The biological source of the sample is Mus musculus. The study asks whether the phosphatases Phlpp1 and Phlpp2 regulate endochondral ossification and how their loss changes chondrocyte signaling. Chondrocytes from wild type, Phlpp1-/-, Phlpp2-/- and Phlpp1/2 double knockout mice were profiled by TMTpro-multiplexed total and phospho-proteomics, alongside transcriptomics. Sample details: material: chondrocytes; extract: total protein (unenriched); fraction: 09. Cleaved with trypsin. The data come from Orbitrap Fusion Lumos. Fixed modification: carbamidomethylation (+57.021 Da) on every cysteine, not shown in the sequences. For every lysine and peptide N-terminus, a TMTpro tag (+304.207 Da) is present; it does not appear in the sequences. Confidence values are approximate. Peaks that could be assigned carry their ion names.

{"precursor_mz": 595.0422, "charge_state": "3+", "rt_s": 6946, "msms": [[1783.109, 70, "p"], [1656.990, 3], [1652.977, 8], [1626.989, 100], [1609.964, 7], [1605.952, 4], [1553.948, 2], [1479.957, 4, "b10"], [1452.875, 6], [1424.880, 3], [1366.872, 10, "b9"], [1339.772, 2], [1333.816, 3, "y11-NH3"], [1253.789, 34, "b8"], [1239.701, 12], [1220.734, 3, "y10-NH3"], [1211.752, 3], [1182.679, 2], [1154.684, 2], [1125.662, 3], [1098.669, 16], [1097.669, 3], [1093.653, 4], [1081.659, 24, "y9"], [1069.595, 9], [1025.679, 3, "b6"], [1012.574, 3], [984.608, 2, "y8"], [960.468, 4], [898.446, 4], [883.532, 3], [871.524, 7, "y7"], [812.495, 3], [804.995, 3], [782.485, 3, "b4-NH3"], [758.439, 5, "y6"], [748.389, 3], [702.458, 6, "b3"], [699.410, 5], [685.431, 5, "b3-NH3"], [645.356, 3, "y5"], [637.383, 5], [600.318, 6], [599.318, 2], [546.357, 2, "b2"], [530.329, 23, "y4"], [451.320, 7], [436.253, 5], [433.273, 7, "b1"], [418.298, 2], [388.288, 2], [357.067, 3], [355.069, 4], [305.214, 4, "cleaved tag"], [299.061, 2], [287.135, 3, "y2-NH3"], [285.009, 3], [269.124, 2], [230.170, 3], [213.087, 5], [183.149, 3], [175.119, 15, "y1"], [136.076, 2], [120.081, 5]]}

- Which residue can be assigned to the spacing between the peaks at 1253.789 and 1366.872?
  Gap of 113.083 observed, consistent with residue mass 113.084 for leucine or isoleucine (L/I).

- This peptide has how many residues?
  Number of residues: 12.

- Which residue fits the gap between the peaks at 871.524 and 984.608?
  Observed 113.084, residue mass 113.084, matched to leucine or isoleucine (L/I).

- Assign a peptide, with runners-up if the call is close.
  QLRPILLDLLER - near certain

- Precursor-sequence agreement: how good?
  The theoretical value, m/z 595.0423, yields a relative error of -0.2 ppm.

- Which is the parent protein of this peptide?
  Midasin (Mdn1, A2ANY6), residues 64 to 75.